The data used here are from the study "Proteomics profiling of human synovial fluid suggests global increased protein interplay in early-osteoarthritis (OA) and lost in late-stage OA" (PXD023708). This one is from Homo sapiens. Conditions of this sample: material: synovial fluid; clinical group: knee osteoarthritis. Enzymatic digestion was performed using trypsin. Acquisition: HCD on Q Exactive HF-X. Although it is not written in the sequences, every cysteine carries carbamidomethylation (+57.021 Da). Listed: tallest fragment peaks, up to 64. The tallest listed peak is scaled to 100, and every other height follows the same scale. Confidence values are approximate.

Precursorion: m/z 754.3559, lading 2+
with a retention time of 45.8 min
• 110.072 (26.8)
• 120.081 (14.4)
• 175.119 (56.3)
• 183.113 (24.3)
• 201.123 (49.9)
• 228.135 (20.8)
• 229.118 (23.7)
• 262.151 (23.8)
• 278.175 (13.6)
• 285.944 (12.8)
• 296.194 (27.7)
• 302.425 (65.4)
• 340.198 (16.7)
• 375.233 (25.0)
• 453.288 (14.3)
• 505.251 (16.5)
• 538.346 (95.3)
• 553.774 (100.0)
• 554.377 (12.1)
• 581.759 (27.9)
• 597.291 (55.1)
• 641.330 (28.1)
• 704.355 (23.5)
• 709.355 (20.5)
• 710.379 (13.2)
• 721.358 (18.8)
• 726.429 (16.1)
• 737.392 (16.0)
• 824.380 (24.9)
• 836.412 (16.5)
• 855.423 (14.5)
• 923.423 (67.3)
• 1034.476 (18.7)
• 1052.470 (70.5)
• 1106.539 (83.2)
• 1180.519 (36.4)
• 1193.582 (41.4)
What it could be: {"LDVQESDCSVLSR": "firm"}
Calculated mass: 1506.6984 Da; Mass error: -0.8 ppm; Cleavages seen: 8 of 12; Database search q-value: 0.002; Precursor neutral mass: 1506.697 Da; Termini: one end was not made by the enzyme
Peak labels: y1 = 175.119, y2 = 262.151, y3 = 375.233, y6 = 721.358, y8 = 923.423, y9 = 1052.470, y10 = 1180.519, b2 = 229.118, y9-H2O = 1034.476, y10-H2O++ = 581.759, a2 = 201.123